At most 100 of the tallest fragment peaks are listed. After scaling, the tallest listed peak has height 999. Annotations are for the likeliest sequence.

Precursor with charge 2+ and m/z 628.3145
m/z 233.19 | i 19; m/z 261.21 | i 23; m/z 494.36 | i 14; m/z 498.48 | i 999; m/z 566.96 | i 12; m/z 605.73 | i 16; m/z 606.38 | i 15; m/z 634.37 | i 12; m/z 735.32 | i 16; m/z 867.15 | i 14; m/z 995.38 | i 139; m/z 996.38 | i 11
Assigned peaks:
y8	995.38
y8(2+)	498.48
b2	261.21
b5	634.37
a2	233.19
y8 M+1	996.38
Candidates, best first: {"FLPYLQC[+45.9877]GLR": "90%"}
Modified residues: methylthio (MMTS) blocking on C7; Calculated mass: 1254.6253 Da; Intensity explained: 93%; Backbone bonds with an ion: 2 of 9; Taxon: Bemisia tabaci; Measured neutral mass: 1254.614 Da; Order not fixed by the main ion series: F1-L2, P3-L5, Q6-R10

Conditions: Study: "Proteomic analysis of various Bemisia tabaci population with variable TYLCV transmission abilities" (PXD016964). The sample was prepared from Bemisia tabaci. Sample details: material: whole adult insects; medium: cotton seedlings. Peptides were generated by digestion with trypsin. Instrument of acquisition: LTQ Orbitrap Velos. Fragment m/z values are accurate only to about 0.5.